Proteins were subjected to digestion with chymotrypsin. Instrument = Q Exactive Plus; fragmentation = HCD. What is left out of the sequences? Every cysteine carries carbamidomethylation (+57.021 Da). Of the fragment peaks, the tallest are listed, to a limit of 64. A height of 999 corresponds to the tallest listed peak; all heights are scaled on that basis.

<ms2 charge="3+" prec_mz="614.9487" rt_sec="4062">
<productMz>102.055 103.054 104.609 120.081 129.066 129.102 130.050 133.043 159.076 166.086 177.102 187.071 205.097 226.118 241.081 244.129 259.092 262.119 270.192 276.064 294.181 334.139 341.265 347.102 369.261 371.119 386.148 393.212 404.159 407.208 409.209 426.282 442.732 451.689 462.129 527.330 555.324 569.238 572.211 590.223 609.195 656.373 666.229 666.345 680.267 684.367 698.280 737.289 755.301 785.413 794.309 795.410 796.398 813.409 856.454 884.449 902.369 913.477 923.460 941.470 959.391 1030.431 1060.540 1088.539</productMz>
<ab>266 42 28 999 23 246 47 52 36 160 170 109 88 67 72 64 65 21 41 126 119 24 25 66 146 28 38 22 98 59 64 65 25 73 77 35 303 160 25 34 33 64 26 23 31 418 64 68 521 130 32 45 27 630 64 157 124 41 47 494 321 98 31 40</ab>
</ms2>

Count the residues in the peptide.
It contains 16 residues.

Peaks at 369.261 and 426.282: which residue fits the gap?
Peak-to-peak difference 57.021; matches glycine (G), residue mass 57.021.

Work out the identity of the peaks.
- 102.055: E immonium
- 120.081: F immonium
- 129.066: internal AG
- 133.043: C(cam) immonium
- 159.076: internal GE-CO
- 166.086: y1
- 177.102: internal GF-CO
- 187.071: internal GE
- 205.097: internal GF
- 241.081: internal EE-H2O
- 244.129: internal DK
- 259.092: internal EE
- 262.119: internal GFG
- 270.192: b2
- 276.064: internal CD
- 294.181: y2
- 334.139: internal FGE
- 341.265: a3
- 347.102: internal GEC
- 369.261: b3
- 404.159: internal CDK
- 407.208: b7 2+
- 409.209: y3
- 426.282: b4
- 451.689: y7 2+
- 462.129: internal GECD
- 527.330: a5
- 555.324: b5
- 569.238: y4
- 656.373: a6
- 680.267: y5-H2O
- 684.367: b6
- 698.280: y5
- 737.289: y6-H2O
- 755.301: y6
- 785.413: a7
- 813.409: b7
- 856.454: a8
- 884.449: b8
- 902.369: y7
- 913.477: a9
- 923.460: b9-H2O
- 941.470: b9
- 959.391: y8
- 1030.431: y9
- 1060.540: a10
- 1088.539: b10

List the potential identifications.
RLVGEEEAGFGECDKF (confident)

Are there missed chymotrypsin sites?
n = 2; after L2 and F10.

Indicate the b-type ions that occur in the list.
b2, b3, b4, b5, b6, b7, b8, b9 and b10.